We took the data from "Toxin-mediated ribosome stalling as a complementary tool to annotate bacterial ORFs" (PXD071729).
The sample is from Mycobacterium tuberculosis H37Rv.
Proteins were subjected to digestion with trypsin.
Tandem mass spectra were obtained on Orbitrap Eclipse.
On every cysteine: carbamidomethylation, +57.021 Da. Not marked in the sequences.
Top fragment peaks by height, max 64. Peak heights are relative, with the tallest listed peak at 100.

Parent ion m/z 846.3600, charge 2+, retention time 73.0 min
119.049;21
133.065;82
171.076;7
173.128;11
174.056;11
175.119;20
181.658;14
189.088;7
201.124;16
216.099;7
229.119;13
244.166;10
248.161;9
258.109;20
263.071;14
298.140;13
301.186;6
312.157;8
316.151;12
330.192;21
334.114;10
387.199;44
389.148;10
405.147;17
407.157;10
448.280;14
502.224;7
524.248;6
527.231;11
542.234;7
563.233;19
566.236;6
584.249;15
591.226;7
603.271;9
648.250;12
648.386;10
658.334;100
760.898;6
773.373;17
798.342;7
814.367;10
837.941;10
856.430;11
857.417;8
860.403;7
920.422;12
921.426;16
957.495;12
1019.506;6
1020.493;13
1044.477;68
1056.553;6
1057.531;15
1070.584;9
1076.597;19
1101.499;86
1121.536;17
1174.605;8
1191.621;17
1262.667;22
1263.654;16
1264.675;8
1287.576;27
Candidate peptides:
  AADM(ox)WGPSSDPAWER | 0.99
Elemental formula: C73H102N20O25S
Calculated mass: 1690.7046 Da
Precursor error: +0.5 ppm
Cleavages seen: 7 of 14
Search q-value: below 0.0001
From protein: Diacylglycerol acyltransferase/mycolyltransferase Ag85B (fbpB, P9WQP1)
Residues: 216-230
Protein's organism: Mycobacterium tuberculosis
Stretches of unproven order: A1-D3, P7-S8, S9-D10, P11-E14
Fragment ions: 175.119 y1; 258.109 b3; 405.147 b4; 527.231 b5-CH4SO; 563.233 a5; 584.249 b6-CH4SO; 591.226 b5; 648.250 b6; 658.334 y5; 814.367 precursor-CH4SO^2; 860.403 y7; 1044.477 y9; 1101.499 y10; 1287.576 y11